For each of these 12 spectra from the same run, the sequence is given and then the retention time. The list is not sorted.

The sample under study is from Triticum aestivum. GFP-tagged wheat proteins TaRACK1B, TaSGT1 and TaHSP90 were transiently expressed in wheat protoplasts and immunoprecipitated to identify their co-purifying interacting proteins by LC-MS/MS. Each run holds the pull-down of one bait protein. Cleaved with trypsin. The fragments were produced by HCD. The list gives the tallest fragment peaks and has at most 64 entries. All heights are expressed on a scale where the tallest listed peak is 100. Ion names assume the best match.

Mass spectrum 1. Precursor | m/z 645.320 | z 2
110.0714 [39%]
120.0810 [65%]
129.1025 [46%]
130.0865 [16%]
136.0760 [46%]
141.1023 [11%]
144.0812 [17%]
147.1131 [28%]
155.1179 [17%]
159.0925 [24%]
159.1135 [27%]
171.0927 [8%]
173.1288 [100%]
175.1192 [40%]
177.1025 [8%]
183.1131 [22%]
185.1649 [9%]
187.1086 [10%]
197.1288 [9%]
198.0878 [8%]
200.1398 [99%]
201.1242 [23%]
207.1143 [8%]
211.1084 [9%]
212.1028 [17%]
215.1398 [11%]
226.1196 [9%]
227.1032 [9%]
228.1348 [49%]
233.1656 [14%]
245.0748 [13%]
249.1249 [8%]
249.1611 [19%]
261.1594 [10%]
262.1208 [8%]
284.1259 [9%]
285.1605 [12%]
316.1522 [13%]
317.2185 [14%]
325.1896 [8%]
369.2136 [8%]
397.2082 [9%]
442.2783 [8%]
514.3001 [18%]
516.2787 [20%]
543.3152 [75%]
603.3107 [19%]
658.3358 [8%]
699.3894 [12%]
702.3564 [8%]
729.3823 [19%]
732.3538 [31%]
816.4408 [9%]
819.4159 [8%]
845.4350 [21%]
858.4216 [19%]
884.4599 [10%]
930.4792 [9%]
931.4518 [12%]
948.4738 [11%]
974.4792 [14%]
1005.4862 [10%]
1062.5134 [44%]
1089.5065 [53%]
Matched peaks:
173.1288	a2
175.1192	y1
183.1131	b2-H2O
201.1242	b2
316.1522	b3
603.3107	y5
732.3538	y6
845.4350	y7
974.4792	y8
1089.5065	y9
Candidate: TVDEIEAELDR
Probability correct: 90%
Elution time: 39.6 minutes

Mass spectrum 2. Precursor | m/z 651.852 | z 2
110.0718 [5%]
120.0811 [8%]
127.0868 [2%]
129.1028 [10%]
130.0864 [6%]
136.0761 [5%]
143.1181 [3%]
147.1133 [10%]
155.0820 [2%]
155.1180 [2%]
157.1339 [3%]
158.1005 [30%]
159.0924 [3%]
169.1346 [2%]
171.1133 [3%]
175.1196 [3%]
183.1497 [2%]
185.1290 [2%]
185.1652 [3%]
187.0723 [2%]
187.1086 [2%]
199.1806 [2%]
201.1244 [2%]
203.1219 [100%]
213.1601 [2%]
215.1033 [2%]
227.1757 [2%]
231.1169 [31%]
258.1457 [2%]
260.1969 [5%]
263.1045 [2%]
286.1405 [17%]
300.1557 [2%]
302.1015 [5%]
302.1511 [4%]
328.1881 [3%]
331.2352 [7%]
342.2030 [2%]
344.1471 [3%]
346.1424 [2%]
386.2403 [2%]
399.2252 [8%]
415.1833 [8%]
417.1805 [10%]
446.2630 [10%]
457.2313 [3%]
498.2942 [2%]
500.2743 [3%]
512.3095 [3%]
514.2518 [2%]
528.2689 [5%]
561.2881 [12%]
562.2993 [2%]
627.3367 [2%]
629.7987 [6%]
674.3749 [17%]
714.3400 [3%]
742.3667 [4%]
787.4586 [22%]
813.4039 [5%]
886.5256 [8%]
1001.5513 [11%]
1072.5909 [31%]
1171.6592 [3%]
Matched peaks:
129.1028	y1-H2O
130.0864	y1-NH3
143.1181	int(VA-CO)
147.1133	y1
157.1339	int(AL-CO)
171.1133	int(VA)
185.1290	int(AL)
185.1652	int(VL-CO)
187.0723	int(AD)
187.1086	int(DV-CO)
199.1806	int(LL-CO)
203.1219	a2
213.1601	int(VL)
215.1033	int(DV)
227.1757	int(LL)
231.1169	b2
260.1969	y2
286.1405	int(VAD)
300.1557	int(DAL)
302.1015	int(DDA)
302.1511	b3
328.1881	int(DVL)
331.2352	y3
342.2030	int(LLD)
344.1471	int(LDD)
399.2252	int(ADVL)
415.1833	int(LDDA)
417.1805	b4
446.2630	y4
457.2313	int(LLDD)
561.2881	y5
674.3749	y6
787.4586	y7
886.5256	y8
1001.5513	y9
1072.5909	y10
1171.6592	y11
Candidate: MVADVLLDDALK
Probability correct: 99%
Elution time: 57.8 minutes

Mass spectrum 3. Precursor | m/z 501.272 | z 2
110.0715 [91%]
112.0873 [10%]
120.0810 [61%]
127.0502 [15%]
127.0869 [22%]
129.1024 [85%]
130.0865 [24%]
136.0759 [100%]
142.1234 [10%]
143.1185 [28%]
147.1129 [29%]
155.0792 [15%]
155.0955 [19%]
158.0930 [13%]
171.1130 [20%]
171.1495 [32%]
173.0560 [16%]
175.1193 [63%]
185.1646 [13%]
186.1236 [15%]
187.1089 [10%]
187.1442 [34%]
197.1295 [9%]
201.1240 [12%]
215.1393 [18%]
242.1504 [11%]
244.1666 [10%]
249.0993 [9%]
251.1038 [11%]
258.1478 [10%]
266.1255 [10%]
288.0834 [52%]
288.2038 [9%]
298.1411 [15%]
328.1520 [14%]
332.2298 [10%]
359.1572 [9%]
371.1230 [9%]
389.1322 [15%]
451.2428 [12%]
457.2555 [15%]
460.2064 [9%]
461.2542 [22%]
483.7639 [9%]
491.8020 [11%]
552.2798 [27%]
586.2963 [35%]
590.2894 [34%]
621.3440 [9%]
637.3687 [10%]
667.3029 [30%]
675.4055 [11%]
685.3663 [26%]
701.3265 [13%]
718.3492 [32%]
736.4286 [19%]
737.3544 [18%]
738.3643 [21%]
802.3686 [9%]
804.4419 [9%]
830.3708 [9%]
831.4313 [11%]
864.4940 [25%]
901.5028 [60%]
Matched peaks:
112.0873	imm. R-NH3
143.1185	a2
158.0930	y1-NH3
171.1130	b2
175.1193	y1
590.2894	y5
701.3265	y6-NH3
718.3492	y6
831.4313	y7
Candidate: GLLQEASQR
Probability correct: 98%
Elution time: 24.3 minutes

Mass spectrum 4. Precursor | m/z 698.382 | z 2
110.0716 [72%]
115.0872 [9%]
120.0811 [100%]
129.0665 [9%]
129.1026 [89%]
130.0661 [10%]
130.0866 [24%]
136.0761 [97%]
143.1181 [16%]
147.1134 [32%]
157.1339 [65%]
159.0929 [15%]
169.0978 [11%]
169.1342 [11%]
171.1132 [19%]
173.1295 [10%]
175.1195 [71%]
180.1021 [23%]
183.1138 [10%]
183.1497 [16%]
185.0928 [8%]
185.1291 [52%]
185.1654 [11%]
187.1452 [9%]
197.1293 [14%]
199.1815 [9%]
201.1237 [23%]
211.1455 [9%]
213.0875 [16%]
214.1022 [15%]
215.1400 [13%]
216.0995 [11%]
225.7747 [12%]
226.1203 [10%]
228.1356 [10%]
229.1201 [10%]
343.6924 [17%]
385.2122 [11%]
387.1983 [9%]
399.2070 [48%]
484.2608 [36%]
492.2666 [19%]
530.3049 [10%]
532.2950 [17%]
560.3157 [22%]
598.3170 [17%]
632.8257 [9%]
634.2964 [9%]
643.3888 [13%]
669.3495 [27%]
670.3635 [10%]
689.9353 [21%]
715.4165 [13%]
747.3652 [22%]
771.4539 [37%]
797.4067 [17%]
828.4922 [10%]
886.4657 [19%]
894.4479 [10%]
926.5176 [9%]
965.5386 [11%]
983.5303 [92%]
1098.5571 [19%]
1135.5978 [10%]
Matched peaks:
157.1339	a2
175.1195	y1
185.1291	b2
492.2666	y9++
530.3049	y4
643.3888	y5
771.4539	y7
886.4657	y8
983.5303	y9
1098.5571	y10
Candidate: ALLDPDGALQQVR
Probability correct: 99%
Elution time: 46.9 minutes

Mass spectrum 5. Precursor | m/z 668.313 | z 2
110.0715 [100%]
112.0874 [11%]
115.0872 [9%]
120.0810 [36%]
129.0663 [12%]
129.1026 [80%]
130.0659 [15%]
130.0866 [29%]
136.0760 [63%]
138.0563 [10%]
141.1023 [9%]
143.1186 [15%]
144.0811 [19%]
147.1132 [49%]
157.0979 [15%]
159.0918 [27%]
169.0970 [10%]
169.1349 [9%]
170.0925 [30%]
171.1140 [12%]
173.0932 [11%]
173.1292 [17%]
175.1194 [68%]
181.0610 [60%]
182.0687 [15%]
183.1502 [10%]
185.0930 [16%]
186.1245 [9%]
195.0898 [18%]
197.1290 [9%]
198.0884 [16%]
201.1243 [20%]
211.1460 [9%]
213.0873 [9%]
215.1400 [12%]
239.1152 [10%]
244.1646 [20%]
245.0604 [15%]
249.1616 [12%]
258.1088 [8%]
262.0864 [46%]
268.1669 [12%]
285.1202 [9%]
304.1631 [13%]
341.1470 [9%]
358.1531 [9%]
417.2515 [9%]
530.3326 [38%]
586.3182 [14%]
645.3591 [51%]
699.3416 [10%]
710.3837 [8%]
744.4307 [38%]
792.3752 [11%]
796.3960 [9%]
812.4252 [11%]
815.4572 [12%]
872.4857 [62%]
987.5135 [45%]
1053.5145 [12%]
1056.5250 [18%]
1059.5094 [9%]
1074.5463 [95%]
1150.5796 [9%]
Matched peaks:
112.0874	imm. R-NH3
175.1194	y1
198.0884	b2-CH4SO
245.0604	b2-NH3
262.0864	b2
285.1202	b3-CH4SO
304.1631	y2
417.2515	y3
530.3326	y4
645.3591	y5
744.4307	y6
815.4572	y7
872.4857	y8
987.5135	y9
1074.5463	y10
Candidate: NM(ox)SDGAVDLLER
Probability correct: 99%
Elution time: 37.1 minutes

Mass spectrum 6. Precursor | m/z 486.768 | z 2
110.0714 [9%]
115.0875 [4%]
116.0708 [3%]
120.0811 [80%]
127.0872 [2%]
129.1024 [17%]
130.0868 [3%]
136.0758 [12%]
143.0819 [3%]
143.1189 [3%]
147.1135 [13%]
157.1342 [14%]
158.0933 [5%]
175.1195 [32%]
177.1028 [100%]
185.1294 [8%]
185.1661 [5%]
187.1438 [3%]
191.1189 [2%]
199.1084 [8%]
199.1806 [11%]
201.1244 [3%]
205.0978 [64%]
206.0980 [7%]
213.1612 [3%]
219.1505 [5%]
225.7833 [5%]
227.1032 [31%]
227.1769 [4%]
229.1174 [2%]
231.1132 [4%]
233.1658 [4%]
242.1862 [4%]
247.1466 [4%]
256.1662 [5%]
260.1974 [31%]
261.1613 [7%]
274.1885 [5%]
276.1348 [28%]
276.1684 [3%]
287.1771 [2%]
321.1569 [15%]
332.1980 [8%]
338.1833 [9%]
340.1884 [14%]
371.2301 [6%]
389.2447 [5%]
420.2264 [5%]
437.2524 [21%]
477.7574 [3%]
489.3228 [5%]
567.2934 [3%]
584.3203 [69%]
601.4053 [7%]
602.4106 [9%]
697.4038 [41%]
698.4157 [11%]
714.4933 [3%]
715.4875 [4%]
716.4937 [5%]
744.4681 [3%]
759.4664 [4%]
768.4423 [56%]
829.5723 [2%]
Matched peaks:
120.0811	imm. F
136.0758	imm. Y
157.1342	int(AL-CO)
158.0933	y1-NH3
175.1195	y1
177.1028	a2
185.1294	int(AL)
205.0978	b2
219.1505	int(FV-CO)
233.1658	int(LF-CO)
247.1466	int(FV)
261.1613	int(LF)
276.1348	b3
321.1569	y2-NH3
332.1980	int(FAL)
338.1833	y2
420.2264	y3-NH3
437.2524	y3
567.2934	y4-NH3
584.3203	y4
697.4038	y5
768.4423	y6
Candidate: GFALFVYR
Probability correct: 99%
Elution time: 51.0 minutes

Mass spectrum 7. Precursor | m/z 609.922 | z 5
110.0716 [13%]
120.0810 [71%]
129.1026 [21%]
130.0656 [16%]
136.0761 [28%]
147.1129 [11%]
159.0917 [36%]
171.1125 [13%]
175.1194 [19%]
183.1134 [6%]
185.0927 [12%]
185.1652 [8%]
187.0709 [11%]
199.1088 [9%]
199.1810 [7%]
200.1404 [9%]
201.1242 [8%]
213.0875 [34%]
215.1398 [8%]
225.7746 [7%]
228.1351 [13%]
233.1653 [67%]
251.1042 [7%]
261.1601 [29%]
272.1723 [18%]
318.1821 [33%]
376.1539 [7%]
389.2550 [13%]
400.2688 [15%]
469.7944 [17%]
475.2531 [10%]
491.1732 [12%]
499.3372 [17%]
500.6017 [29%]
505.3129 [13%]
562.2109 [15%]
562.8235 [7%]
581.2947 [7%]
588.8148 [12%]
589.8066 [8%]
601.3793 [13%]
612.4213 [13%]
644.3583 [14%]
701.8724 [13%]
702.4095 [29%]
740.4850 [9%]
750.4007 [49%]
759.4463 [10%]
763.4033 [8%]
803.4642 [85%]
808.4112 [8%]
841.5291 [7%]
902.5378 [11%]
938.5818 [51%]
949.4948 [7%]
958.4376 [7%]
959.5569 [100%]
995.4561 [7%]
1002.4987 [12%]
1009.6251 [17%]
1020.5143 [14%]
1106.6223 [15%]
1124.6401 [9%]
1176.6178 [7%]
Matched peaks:
110.0716	imm. H
136.0761	imm. Y
159.0917	imm. W
175.1194	y1
187.0709	b2
272.1723	y2
376.1539	int(PDY)
400.2688	y3
469.7944	y8++
499.3372	y4
500.6017	y13+++
505.3129	y9++
562.8235	y10++
612.4213	y5
644.3583	y11++
701.8724	y12++
740.4850	y6
750.4007	y13++
841.5291	y7
938.5818	y8
1002.4987	b11-H2O
1009.6251	y9
1020.5143	b11
1124.6401	y10
Candidate: EGAPTAVSHGLWLNIPDYDAPTQLVKPR
Probability correct: 99%
Another precursor seems to contribute: LFGVTTLDVVR (2+, m/z 610.36): b2 261.1601, b3 318.1821, y7 803.4642, y8 902.5378, y9 959.5569, y10 1106.6223
Elution time: 54.5 minutes

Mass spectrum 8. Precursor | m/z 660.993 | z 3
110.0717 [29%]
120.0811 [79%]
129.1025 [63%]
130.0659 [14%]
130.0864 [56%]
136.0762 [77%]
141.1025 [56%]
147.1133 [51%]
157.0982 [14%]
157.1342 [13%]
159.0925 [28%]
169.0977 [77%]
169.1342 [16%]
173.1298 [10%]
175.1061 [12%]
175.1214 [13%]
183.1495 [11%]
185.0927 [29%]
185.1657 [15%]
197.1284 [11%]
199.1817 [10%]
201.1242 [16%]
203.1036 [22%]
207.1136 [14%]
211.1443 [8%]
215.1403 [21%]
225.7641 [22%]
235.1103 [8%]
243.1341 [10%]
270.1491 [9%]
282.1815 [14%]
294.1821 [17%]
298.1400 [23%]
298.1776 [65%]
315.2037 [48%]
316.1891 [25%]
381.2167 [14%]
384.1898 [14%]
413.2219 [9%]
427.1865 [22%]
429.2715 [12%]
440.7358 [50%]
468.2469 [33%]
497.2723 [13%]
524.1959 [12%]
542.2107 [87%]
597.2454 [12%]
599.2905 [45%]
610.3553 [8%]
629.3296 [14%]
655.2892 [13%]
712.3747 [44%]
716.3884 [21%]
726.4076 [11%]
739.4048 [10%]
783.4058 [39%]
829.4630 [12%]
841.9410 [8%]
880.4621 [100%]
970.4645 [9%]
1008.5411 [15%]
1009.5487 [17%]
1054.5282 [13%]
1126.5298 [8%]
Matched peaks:
120.0811	imm. F
129.1025	y1-H2O
130.0864	y1-NH3
141.1025	int(PA-CO)
147.1133	y1
169.0977	int(PA)
175.1061	a2
183.1495	int(LP-CO)
185.0927	b2-H2O
197.1284	int(TI-H2O)
203.1036	b2
207.1136	int(SF-CO)
211.1443	int(LP)
215.1403	int(TI)
235.1103	int(SF)
282.1815	int(LPA)
294.1821	y2
298.1400	int(PAE)
298.1776	b3-H2O
316.1891	b3
381.2167	y3
413.2219	int(MPAI)
427.1865	int(PAEE)
429.2715	b4
440.7358	y8++
468.2469	y4
542.2107	int(PAEED)
599.2905	y5
712.3747	y6
726.4076	b7
783.4058	y7
880.4621	y8
970.4645	b9
1126.5298	y10
Candidate: TTILPAEEDMPAIMSSFK
Probability correct: 99%
Elution time: 63.7 minutes

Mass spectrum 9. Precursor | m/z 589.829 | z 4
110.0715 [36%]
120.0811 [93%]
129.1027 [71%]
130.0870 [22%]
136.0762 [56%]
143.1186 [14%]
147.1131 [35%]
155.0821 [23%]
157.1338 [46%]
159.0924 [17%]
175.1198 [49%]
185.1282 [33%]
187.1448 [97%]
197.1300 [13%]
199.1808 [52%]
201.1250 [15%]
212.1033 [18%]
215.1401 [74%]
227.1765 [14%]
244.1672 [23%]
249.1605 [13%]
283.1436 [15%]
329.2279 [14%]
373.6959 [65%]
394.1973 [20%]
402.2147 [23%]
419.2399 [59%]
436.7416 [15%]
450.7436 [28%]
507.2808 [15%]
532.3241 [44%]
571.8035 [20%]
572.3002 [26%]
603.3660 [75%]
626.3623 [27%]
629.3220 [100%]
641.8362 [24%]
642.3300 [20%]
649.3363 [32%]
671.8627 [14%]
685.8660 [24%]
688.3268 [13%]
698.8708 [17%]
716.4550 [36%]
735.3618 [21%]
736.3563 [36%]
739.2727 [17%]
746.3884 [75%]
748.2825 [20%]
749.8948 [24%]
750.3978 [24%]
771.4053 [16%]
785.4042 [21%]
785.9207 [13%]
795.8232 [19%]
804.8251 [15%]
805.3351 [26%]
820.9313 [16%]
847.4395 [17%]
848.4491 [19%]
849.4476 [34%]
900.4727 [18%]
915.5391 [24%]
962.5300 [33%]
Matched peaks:
120.0811	imm. F
175.1198	y1
402.2147	y3-NH3
419.2399	y3
532.3241	y4
572.3002	b10++
603.3660	y5
629.3220	b11++
685.8660	b12++
716.4550	y6
749.8948	b14++
750.3978	b14++ isotope
785.4042	b15++
820.9313	b16++
915.5391	y9
962.5300	y19++
Candidate: RFEVKPGQSNNIAGAALALPFR
Probability correct: 99%
Elution time: 48.0 minutes

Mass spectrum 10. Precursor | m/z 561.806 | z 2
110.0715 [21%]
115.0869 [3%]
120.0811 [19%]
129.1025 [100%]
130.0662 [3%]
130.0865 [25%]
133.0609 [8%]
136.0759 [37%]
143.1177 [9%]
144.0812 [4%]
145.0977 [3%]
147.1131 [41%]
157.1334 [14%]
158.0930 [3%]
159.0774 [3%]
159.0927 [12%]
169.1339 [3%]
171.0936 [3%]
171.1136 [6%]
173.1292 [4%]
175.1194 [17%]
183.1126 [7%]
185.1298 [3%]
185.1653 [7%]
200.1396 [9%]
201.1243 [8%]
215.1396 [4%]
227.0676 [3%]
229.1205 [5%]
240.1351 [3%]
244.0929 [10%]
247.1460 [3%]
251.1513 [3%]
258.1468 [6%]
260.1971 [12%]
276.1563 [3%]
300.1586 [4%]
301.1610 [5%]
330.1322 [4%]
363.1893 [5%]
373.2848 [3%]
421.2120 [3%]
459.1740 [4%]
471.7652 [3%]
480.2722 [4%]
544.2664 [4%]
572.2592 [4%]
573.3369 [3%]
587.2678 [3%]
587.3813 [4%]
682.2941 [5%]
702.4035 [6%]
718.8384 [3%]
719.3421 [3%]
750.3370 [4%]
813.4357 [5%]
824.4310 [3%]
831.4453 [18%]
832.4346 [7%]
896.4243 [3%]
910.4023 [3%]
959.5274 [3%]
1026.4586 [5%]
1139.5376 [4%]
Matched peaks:
129.1025	y1-H2O
130.0865	y1-NH3
136.0759	imm. Y
147.1131	y1
260.1971	y2
330.1322	int(DVD)
373.2848	y3
421.2120	b3
459.1740	int(EDVD)
471.7652	y8-NH3++
480.2722	y8++
587.3813	y5
702.4035	y6
750.3370	b6
813.4357	y7-H2O
831.4453	y7
959.5274	y8
Candidate: YKEDVDLLK
Probability correct: 99%
Elution time: 26.7 minutes

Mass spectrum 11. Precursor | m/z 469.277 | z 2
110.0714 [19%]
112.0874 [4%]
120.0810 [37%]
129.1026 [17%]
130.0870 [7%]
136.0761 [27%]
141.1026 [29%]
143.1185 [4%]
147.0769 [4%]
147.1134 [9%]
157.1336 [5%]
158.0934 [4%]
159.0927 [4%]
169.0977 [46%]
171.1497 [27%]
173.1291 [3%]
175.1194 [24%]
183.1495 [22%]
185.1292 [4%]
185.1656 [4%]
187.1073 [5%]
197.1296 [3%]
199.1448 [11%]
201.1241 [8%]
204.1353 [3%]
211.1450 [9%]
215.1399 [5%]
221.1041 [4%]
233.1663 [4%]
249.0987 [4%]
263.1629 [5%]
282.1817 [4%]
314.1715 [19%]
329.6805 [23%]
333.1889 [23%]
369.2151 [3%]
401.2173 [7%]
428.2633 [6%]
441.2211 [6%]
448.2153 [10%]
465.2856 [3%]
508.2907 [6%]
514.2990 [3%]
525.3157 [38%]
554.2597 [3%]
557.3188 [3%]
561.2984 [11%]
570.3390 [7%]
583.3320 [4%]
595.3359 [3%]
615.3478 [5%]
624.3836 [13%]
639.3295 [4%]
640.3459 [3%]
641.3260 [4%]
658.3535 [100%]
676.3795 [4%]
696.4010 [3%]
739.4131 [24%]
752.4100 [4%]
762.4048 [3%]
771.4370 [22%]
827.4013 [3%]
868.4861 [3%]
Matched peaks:
112.0874	imm. R-NH3
158.0934	y1-NH3
171.1497	a2
175.1194	y1
199.1448	b2
263.1629	y5++
314.1715	b3
428.2633	y4
508.2907	y5-NH3
525.3157	y5
624.3836	y6
739.4131	y7
Candidate: VVDVPPVGR
Probability correct: 99%
Elution time: 29.1 minutes

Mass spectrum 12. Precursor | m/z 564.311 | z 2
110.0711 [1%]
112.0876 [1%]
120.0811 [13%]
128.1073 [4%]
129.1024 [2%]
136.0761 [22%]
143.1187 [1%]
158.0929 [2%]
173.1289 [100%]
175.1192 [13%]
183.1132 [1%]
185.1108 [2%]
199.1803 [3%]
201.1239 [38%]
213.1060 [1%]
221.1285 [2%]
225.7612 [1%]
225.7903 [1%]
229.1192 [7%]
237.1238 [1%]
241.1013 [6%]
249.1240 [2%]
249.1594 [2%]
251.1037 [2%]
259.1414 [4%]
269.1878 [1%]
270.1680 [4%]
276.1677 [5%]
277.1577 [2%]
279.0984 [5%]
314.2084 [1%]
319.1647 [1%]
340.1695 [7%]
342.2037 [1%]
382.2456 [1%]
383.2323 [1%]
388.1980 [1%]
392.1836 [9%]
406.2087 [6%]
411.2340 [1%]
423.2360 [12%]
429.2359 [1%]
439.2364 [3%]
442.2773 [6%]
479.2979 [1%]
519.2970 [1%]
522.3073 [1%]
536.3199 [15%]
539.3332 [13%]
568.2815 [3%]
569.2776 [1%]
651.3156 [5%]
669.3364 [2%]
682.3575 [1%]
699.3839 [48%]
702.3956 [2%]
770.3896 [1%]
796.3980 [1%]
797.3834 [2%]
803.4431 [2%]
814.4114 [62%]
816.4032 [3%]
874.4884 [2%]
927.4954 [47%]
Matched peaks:
112.0876	imm. R-NH3
120.0811	imm. F
136.0761	imm. Y
158.0929	y1-NH3
173.1289	a2
175.1192	y1
183.1132	b2-H2O
201.1239	b2
221.1285	int(FT-CO)
229.1192	int(ID)
249.1240	int(FT)
249.1594	int(YL-CO)
251.1037	int(DY-CO)
259.1414	y2-NH3
276.1677	y2
277.1577	int(YL)
279.0984	int(DY)
314.2084	b3
342.2037	int(LID)
392.1836	int(IDY)
406.2087	y3-NH3
423.2360	y3
429.2359	b4
519.2970	y4-NH3
536.3199	y4
682.3575	y5-NH3
699.3839	y5
796.3980	y6-H2O
797.3834	y6-NH3
814.4114	y6
927.4954	y7
Candidate: SLIDYLFTR
Probability correct: 90%
Elution time: 64.4 minutes